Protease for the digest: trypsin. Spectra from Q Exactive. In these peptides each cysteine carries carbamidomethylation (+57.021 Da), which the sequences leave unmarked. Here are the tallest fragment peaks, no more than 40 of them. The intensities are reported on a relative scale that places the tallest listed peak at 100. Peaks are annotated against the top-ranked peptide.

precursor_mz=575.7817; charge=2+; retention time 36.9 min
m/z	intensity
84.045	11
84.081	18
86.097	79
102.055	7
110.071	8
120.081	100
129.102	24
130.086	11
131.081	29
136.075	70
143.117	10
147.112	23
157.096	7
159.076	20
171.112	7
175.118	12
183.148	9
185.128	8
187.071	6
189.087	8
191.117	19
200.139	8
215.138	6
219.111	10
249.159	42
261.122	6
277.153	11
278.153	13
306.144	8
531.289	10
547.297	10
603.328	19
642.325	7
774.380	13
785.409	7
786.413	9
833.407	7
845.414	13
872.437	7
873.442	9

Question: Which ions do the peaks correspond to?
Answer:
- 147.112: y1 +K
- 278.153: y2 +M
- 531.289: y5 +GPV
- 774.380: y7 +DQ
- 845.414: y8 +A
- 159.076: b2 +SA
- 306.144: b3 +F
- 129.102: y1-H2O
- 130.086: y1-NH3
- 261.122: y2-NH3
- 642.325: y6-NH3
- 131.081: a2
- 84.045: immonium Q-NH3
- 84.081: immonium K-NH3
- 120.081: immonium F

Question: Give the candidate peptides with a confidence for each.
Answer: SAFADQGPVMK
Match confidence: high, 99%